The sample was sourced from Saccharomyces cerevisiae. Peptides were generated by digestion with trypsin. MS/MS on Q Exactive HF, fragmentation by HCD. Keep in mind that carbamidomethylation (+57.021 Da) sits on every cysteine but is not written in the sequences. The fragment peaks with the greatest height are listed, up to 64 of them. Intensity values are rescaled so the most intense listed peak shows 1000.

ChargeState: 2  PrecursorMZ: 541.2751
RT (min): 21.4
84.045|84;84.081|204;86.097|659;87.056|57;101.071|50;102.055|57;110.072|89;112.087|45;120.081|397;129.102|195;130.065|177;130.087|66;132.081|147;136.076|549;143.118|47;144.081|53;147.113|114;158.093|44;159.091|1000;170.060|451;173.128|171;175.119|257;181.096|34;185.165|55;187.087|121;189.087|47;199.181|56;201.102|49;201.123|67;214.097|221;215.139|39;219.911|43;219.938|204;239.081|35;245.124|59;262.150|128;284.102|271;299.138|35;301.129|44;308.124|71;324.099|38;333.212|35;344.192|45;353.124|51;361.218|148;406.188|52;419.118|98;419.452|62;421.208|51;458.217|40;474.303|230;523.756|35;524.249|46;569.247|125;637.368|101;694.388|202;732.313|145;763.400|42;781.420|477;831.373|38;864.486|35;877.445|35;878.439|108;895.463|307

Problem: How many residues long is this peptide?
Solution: Peptide length = 9 residues.

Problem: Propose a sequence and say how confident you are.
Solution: WNSGYLVSR
Estimated probability: 0.99

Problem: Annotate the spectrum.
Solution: 86.097 (Imm-L/I); 87.056 (Imm-N); 112.087 (Imm-R-NH3); 136.076 (Imm-Y); 158.093 (y1-NH3); 159.091 (Imm-W); 175.119 (y1); 245.124 (y2-NH3); 262.150 (y2); 284.102 (b2-NH3); 301.129 (b2); 308.124 (int. SGY); 344.192 (y3-NH3); 361.218 (y3); 421.208 (int. SGYL); 474.303 (y4); 637.368 (y5); 694.388 (y6); 781.420 (y7); 877.445 (y8-H2O); 878.439 (y8-NH3); 895.463 (y8)

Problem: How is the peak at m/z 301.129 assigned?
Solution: The signal at m/z 301.129 corresponds to b2, namely the first 2 residues (WN), charge 1+.